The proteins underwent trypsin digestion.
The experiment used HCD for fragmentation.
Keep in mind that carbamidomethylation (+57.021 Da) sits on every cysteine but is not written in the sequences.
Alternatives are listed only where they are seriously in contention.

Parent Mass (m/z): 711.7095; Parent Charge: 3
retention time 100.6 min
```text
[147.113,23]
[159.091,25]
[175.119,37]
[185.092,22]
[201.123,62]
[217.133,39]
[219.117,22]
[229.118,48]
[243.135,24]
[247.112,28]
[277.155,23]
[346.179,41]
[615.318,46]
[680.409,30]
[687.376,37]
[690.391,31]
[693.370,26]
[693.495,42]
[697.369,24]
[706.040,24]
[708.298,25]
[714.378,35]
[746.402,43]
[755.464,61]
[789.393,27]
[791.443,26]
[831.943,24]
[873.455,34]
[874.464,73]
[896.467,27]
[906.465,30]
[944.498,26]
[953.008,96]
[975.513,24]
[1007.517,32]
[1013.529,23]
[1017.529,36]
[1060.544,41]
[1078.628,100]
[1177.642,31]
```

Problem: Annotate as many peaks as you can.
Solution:
mz,ion
175.119,y1
791.443,y6
906.465,y7
1007.517,y8
831.943,y14++
896.467,y15++
953.008,y16++
1017.529,y17++
229.118,b2
714.378,b6
1013.529,b9
944.498,y16-NH3++
201.123,a2
706.040,precursor-NH3+++

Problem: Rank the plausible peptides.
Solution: VELESRLEGLTDEINFLR
Assignment confidence: very high

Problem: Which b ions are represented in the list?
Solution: b2, b6 and b9.

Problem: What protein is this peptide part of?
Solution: Keratin, type II cytoskeletal 8 (Krt8, P11679), residues 214 to 231.